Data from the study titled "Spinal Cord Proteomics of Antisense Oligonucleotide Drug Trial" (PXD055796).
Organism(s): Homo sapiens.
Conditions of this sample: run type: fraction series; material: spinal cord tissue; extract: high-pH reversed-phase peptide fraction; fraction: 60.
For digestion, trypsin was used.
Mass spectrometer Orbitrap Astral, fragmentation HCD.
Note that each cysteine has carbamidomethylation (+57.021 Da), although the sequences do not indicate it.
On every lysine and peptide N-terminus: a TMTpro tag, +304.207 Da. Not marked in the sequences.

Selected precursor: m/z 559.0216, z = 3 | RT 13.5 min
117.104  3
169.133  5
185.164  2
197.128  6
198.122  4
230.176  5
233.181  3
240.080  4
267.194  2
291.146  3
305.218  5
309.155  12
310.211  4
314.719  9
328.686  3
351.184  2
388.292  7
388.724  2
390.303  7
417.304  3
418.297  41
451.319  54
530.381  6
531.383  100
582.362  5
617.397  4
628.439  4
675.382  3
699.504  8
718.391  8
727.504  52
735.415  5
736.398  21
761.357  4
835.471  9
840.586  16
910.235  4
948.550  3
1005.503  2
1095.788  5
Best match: LIPVLVN[Ammonia-loss]GMK
Match probability: 75%
Also possible: another sequence or form - 25%
Measured neutral mass: 1674.043 Da
Peak assignments:
451.319 y1
582.362 y2
736.398 y4
835.471 y5
948.550 y6
418.297 b1
531.383 b2
628.439 b3
727.504 b4
840.586 b5
718.391 y4-H2O
390.303 a1
699.504 a4
169.133 internal-PV-CO
197.128 internal-PV
310.211 internal-IPV